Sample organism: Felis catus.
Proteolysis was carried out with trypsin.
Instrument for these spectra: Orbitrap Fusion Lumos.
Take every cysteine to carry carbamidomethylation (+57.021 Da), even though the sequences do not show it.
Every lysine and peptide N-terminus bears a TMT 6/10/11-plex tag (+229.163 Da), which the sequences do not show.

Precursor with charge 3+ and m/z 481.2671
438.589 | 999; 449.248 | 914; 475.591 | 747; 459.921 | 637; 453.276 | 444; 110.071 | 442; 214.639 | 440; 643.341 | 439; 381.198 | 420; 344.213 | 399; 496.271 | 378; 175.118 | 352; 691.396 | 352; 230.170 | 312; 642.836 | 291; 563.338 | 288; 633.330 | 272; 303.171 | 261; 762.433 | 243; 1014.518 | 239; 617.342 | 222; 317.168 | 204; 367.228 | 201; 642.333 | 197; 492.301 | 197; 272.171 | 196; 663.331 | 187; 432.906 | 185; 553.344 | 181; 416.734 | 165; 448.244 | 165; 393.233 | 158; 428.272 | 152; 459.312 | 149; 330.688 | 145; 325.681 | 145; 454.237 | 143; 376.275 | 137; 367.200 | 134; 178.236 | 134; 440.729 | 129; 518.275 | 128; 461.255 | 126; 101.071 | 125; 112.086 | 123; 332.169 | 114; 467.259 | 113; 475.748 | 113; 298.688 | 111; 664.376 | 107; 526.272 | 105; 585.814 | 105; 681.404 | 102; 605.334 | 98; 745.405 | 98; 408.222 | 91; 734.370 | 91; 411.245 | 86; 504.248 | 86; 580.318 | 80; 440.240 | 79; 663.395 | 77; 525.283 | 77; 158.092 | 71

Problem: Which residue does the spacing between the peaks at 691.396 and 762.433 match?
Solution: A residue mass of 71.037, that of alanine (A), matches the observed gap of 71.037.

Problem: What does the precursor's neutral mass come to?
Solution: Result 1440.779 Da; calc: (m/z − 1.00728) × 3.

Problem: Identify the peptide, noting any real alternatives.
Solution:
1. YVAQAHDRPR (prob. 0.99)

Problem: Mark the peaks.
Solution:
| m/z | ion |
|---|---|
| 101.07 | imm. Q |
| 110.07 | imm. H |
| 112.09 | imm. R-17 |
| 158.09 | y1-17 |
| 175.12 | y1 |
| 214.64 | y3(2+) |
| 230.17 | whole tag |
| 272.17 | y2 |
| 332.17 | y5-17(2+) |
| 393.23 | b1 |
| 411.25 | y3-17 |
| 428.27 | y3 |
| 475.59 | prec-17(3+) |
| 475.75 | y8(2+) |
| 492.30 | b2 |
| 525.28 | y9(2+) |
| 526.27 | y4-17 |
| 563.34 | b3 |
| 585.81 | b8(2+) |
| 663.33 | y5-17 |
| 691.40 | b4 |
| 734.37 | y6-17 |
| 745.41 | b5-17 |
| 762.43 | b5 |
| 1014.52 | b7 |

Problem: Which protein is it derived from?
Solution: Histidine kinase/HSP90-like ATPase domain-containing protein (TRAP1, A0ABI7WSF0), residues 331 to 340.

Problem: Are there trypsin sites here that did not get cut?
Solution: Zero.

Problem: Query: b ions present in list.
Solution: b1, b2, b3, b4, b5, b7 and b8.